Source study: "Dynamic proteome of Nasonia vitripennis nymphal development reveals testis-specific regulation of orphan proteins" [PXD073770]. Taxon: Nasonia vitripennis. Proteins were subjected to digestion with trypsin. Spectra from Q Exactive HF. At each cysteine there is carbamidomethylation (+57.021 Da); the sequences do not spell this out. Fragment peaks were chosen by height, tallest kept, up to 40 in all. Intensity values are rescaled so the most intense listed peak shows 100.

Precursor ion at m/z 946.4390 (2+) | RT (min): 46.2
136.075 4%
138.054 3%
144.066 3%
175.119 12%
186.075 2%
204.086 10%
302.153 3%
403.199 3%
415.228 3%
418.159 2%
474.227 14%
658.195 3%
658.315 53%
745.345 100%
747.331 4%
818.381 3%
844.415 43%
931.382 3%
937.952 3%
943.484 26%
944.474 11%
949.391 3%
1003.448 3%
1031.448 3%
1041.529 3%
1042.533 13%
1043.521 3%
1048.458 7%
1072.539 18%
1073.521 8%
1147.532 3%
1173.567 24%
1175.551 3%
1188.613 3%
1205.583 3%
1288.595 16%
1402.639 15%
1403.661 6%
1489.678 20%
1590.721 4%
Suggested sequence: LGMTSNDTEVVSPSPSDR [confident]
Formula: C76H126N22O32S
Calculated monoisotopic mass: 1890.8629 Da
Mass error: +0.3 ppm
Bonds covered: 11 of 17
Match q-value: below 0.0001
Source protein: NSFL1 cofactor p47 (100116785, A0A7M7G2F7)
Location: 172-189
Taxon: Nasonia vitripennis
Peak identities: 175.119 (y1) | 474.227 (y4) | 658.315 (y6) | 745.345 (y7) | 844.415 (y8) | 943.484 (y9) | 1173.567 (y11) | 1288.595 (y12) | 1402.639 (y13) | 1489.678 (y14) | 1590.721 (y15) | 302.153 (b3) | 403.199 (b4) | 949.391 (b9) | 1048.458 (b10) | 1147.532 (b11) | 931.382 (b9-H2O) | 418.159 (internal TSND)